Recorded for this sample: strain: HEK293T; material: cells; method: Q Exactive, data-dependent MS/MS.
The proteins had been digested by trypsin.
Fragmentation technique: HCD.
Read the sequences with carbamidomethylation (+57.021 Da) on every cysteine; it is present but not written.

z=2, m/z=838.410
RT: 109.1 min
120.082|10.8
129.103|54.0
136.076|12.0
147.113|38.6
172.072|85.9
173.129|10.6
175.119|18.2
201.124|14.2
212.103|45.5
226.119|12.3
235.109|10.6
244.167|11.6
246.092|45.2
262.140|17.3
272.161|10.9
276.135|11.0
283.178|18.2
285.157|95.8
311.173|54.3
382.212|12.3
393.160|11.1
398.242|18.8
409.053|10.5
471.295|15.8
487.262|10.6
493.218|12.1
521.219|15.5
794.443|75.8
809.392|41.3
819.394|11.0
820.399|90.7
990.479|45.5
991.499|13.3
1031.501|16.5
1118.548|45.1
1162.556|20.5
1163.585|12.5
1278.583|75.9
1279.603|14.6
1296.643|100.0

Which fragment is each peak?
129.103 = y1-H2O; 147.113 = y1; 172.072 = b1; 262.140 = y2; 285.157 = b2; 398.242 = b3; 1118.548 = y11; 1278.583 = y12

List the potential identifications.
[+43.0058]-QLLCGAAVGTREDDK
Reliability: confident, 99%

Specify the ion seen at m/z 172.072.
m/z 172.072 is b1: the first residue (Q), charge 1+.

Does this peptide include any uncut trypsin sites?
The enzyme failed to cut after R11, giving a count of 1.

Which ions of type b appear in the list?
b1, b2 and b3.